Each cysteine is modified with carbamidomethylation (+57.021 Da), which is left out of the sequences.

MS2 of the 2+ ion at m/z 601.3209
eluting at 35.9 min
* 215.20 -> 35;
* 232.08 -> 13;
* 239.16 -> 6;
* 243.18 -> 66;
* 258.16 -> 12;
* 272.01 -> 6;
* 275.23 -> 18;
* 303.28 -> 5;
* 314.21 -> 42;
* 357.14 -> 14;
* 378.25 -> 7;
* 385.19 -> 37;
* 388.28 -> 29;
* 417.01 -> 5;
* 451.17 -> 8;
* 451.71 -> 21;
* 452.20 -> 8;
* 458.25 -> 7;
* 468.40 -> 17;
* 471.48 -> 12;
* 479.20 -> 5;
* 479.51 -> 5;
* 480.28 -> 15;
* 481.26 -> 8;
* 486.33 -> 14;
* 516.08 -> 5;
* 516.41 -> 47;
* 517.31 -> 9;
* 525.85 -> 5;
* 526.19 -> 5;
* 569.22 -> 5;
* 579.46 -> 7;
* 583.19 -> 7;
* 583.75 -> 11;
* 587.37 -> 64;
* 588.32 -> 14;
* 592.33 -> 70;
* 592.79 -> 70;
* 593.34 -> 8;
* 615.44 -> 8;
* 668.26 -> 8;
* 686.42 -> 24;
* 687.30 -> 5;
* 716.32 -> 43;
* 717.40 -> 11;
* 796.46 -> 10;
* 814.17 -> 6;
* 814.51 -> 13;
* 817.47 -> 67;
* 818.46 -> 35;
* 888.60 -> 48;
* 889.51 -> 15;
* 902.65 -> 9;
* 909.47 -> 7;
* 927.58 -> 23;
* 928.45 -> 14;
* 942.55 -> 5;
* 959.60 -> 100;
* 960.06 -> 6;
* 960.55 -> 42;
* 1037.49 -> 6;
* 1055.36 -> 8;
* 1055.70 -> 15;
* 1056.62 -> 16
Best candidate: LEAATEAQIQK
Confidence in the match: secure
PTMs: none | Elemental formula: C51H88N14O19 | Monoisotopic mass: 1200.6350 Da | Mass error: -6.5 ppm | Bonds covered: 9 of 10 | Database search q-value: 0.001 | Protein: Glutaredoxin domain-containing protein (AB1Y20_021845, A0AB34JLS2) | Cleavage: one end was not made by the enzyme
Peak annotations:
* 215.20 -> 35 "a2";
* 232.08 -> 13 "none";
* 239.16 -> 6 "none";
* 243.18 -> 66 "b2";
* 258.16 -> 12 "y2-NH3";
* 272.01 -> 6 "none";
* 275.23 -> 18 "y2";
* 303.28 -> 5 "none";
* 314.21 -> 42 "b3";
* 357.14 -> 14 "none";
* 378.25 -> 7 "none";
* 385.19 -> 37 "b4";
* 388.28 -> 29 "y3";
* 417.01 -> 5 "none";
* 451.17 -> 8 "none";
* 451.71 -> 21 "none";
* 452.20 -> 8 "none";
* 458.25 -> 7 "a5";
* 468.40 -> 17 "none";
* 471.48 -> 12 "y9-H2O 2+";
* 479.20 -> 5 "none";
* 479.51 -> 5 "none";
* 480.28 -> 15 "y9 2+";
* 481.26 -> 8 "none";
* 486.33 -> 14 "b5";
* 516.08 -> 5 "none";
* 516.41 -> 47 "y4";
* 517.31 -> 9 "y4 isotope";
* 525.85 -> 5 "none";
* 526.19 -> 5 "none";
* 569.22 -> 5 "none";
* 579.46 -> 7 "none";
* 583.19 -> 7 "none";
* 583.75 -> 11 "none";
* 587.37 -> 64 "y5";
* 588.32 -> 14 "y5 isotope";
* 592.33 -> 70 "parent-H2O 2+";
* 592.79 -> 70 "none";
* 593.34 -> 8 "none";
* 615.44 -> 8 "b6";
* 668.26 -> 8 "none";
* 686.42 -> 24 "b7";
* 687.30 -> 5 "b7 isotope";
* 716.32 -> 43 "y6";
* 717.40 -> 11 "y6 isotope";
* 796.46 -> 10 "b8-H2O";
* 814.17 -> 6 "none";
* 814.51 -> 13 "b8";
* 817.47 -> 67 "y7";
* 818.46 -> 35 "y7 isotope";
* 888.60 -> 48 "y8";
* 889.51 -> 15 "y8 isotope";
* 902.65 -> 9 "none";
* 909.47 -> 7 "b9-H2O";
* 927.58 -> 23 "b9";
* 928.45 -> 14 "b9 isotope";
* 942.55 -> 5 "y9-NH3";
* 959.60 -> 100 "y9";
* 960.06 -> 6 "none";
* 960.55 -> 42 "none";
* 1037.49 -> 6 "b10-H2O";
* 1055.36 -> 8 "none";
* 1055.70 -> 15 "b10";
* 1056.62 -> 16 "none"

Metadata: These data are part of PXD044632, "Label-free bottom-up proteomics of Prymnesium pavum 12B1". The sample under study is from Prymnesium parvum. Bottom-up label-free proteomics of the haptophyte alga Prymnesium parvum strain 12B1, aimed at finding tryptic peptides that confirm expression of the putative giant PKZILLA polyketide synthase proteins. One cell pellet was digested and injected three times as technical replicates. The sample: strain: 12B1; material: lyophilized cell pellet; extract: tryptic peptides (urea/SDS lysate). The peptides come from proteins digested with trypsin. The peptide ions were fragmented by CID; the mass spectrometer was Orbitrap Fusion. Fragment masses are of low resolution, good to about 0.5 m/z.